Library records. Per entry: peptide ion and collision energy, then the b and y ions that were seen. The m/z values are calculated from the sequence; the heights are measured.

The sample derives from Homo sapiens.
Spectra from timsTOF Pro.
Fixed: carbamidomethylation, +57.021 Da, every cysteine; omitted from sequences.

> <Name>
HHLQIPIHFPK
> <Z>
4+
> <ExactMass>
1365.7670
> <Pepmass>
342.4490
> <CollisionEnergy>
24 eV
mass;Abundance;label
244.17;71;y2
275.13;77;b2
388.21;100;b3
391.23;7;y3
426.26;57;y7++
516.27;55;b4
528.29;41;y4
629.35;45;b5
641.38;29;y5
738.43;23;y6

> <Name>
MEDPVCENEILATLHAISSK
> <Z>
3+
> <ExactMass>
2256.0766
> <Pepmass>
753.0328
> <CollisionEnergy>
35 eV
mass;Abundance;label
261.09;25;b2
321.18;15;y3
376.12;43;b3
428.75;61;y8++
434.26;34;y4
464.27;52;y9++
473.17;43;b4
505.30;78;y5
520.81;65;y10++
572.24;34;b5
577.35;14;y11++
641.87;29;y12++
642.36;77;y6
698.89;34;y13++
732.27;42;b6
755.44;27;y7
763.41;14;y14++
843.43;41;y15++
856.49;52;y8
927.53;41;y9
941.49;100;y17++
975.35;14;b8
999.00;59;y18++
1040.61;43;y10
1055.99;28;b19++
1063.53;55;y19++
1104.40;26;b9
1153.69;30;y11
1525.82;17;y14

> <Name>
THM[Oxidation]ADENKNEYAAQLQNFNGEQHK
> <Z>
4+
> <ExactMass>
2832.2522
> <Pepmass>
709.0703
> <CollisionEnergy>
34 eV
mass;Abundance;label
239.11;28;b2
271.14;25;y4++
284.17;26;y2
356.67;25;y6++
386.15;20;b3
412.23;5;y3
430.21;44;y7++
457.19;31;b4
472.20;21;b8++
529.22;29;b9++
541.27;31;y4
551.26;35;y9++
572.21;23;b5
593.74;100;b10++
598.29;44;y5
607.80;26;y10++
675.27;51;b11++
701.26;9;b6
710.79;35;b12++
712.34;22;y6
742.87;4;y13++
746.31;28;b13++
810.34;58;b14++
815.30;32;b7
859.41;18;y7
888.92;35;y15++
930.91;10;b16++
973.45;16;y8
987.93;11;b17++
1101.51;22;y9
1342.65;18;y11

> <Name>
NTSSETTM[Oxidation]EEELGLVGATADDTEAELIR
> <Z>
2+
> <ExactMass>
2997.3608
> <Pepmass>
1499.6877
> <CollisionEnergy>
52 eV
mass;Abundance;label
401.29;52;y3
530.33;75;y4
721.30;97;b7
831.46;53;y7
997.38;100;b9
1126.42;98;b10
1233.60;38;y11
1255.46;18;b11
1361.65;70;y13
1694.74;77;b16

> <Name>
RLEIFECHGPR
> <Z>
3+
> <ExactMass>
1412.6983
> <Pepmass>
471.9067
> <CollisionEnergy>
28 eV
mass;Abundance;label
233.63;19;y4++
270.19;11;b2
272.17;16;y2
313.65;19;y5++
329.19;45;y3
330.20;24;b5++
378.17;25;y6++
399.24;91;b3
451.70;34;y7++
466.25;71;y4
512.32;100;b4
543.26;17;b8++
572.76;16;y9++
626.28;28;y5
629.31;3;y10++
659.39;59;b5
755.33;23;y6
788.43;24;b6
902.39;23;y7
948.46;13;b7
1142.54;16;b9

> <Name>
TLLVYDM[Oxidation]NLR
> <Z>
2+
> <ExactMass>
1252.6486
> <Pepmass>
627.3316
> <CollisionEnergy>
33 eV
mass;Abundance;label
215.14;56;b2
288.20;22;y2
328.22;55;b3
402.25;36;y3
427.29;22;b4
549.28;23;y4
664.31;58;y5
705.38;30;b6
827.37;100;y6
926.44;42;y7
1039.52;23;y8

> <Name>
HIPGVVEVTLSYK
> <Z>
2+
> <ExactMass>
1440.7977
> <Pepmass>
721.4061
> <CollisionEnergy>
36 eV
mass;Abundance;label
251.15;100;b2
310.18;11;y2
397.21;12;y3
504.29;9;b5
510.29;11;y4
603.36;16;b6
611.34;17;y5
710.41;17;y6
732.40;9;b7
831.47;6;b8
839.45;10;y7
932.52;16;b9
938.52;11;y8
1037.59;3;y9
1045.60;14;b10
1094.61;21;y10
1191.66;70;y11
1304.75;12;y12

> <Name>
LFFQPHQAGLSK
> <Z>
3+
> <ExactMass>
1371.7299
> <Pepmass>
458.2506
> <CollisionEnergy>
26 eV
mass;Abundance;label
370.71;43;y7++
419.23;100;y8++
475.29;36;y5
570.30;14;b10++
603.35;68;y6
630.33;84;y11++
740.40;53;y7
837.46;47;y8
965.52;83;y9

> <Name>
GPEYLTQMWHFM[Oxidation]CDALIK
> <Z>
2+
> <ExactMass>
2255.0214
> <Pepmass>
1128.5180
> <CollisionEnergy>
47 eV
mass;Abundance;label
284.12;78;b3
444.32;83;y4
447.19;15;b4
560.27;72;b5
719.38;100;y6
920.42;77;b8
1243.56;27;b10

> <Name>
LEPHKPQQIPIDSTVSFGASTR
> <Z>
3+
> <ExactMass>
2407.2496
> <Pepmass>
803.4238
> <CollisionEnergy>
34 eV
mass;Abundance;label
243.13;17;b2
276.17;16;y2
363.18;9;y7++
363.20;21;y3
415.73;27;b7++
434.24;25;y4
477.25;24;b4
479.76;50;b8++
491.26;20;y5
536.30;100;b9++
584.83;18;b10++
605.34;21;b5
638.33;35;y6
641.37;38;b11++
669.34;54;y13++
698.88;17;b12++
725.36;50;y7
725.88;25;y14++
742.40;30;b13++
792.92;20;b14++
824.43;4;y8
830.45;9;b7
842.46;17;b15++
885.97;15;b16++
902.47;27;y17++
925.47;30;y9
958.51;4;b8
959.51;21;b17++
966.51;29;y18++
1012.51;20;y10
1023.54;4;b19++
1035.04;22;y19++
1071.59;25;b9
1083.57;21;y20++
1127.53;20;y11
1240.62;19;y12
1337.67;11;y13

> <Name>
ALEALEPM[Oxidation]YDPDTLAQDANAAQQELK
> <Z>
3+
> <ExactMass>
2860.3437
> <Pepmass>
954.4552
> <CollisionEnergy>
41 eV
mass;Abundance;label
260.20;20;y2
314.17;9;b3
385.21;59;b4
389.24;64;y3
498.29;64;b5
517.30;36;y4
608.30;63;y11++
627.33;100;b6
643.82;35;y12++
645.36;44;y5
716.39;46;y6
787.43;23;y7
856.93;61;y16++
871.42;47;b8
901.47;47;y8
914.44;92;y17++
972.51;19;y9
995.97;44;y18++
1087.54;25;y10
1118.02;8;y20++
1149.51;59;b10
1215.60;31;y11
1286.63;17;y12

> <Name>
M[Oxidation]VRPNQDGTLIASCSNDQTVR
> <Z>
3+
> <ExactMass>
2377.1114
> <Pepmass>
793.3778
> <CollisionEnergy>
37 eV
mass;Abundance;label
274.19;38;y2
375.24;21;y3
403.21;17;b3
429.20;27;b7++
457.71;21;b8++
490.22;10;y8++
503.29;30;y4
508.23;52;b9++
533.73;27;y9++
564.78;58;b10++
569.25;30;y10++
614.31;29;b5
618.32;65;y5
621.32;22;b11++
656.84;24;b12++
732.36;32;y6
742.37;13;b6
819.40;100;y7
857.39;25;b7
914.41;29;b8
979.43;36;y8
988.46;10;y18++
1015.46;34;b9
1066.46;30;y9
1128.55;27;b10
1137.50;25;y10
1241.63;34;b11
1250.58;21;y11
1312.67;21;b12
1521.73;21;y14